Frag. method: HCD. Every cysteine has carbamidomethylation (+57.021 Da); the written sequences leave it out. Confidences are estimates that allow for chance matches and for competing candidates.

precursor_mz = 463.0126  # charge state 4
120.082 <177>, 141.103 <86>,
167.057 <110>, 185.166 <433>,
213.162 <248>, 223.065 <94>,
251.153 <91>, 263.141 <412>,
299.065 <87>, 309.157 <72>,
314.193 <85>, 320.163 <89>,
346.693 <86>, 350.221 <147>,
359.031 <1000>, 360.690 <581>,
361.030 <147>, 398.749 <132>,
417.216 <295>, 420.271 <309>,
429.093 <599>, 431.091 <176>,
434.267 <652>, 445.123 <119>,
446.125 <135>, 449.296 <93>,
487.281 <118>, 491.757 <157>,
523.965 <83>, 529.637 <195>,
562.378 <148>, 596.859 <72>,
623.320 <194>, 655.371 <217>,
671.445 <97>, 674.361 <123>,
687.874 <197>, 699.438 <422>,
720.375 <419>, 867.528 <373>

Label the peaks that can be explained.
- 120.082: imm F
- 185.166: a2+
- 213.162: b2+
- 251.153: int HL
- 263.141: y2+
- 309.157: int PPN
- 320.163: y3+
- 350.221: b6++
- 398.749: b7++
- 417.216: y4+
- 434.267: b8++
- 449.296: b4+
- 487.281: int VHLH
- 491.757: y9++
- 529.637: b15+++
- 562.378: b5+
- 623.320: int PNKEPG
- 671.445: a6+
- 674.361: y6+
- 699.438: b6+
- 867.528: b8+

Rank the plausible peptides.
1) IVVHLHPAPPNKEPGPF (prob. 0.99)

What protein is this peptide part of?
Vacuolar protein-sorting-associated protein 36 (VPS36, Q86VN1), residues 82 to 98.

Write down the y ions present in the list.
y2, y3, y4, y6 and y9.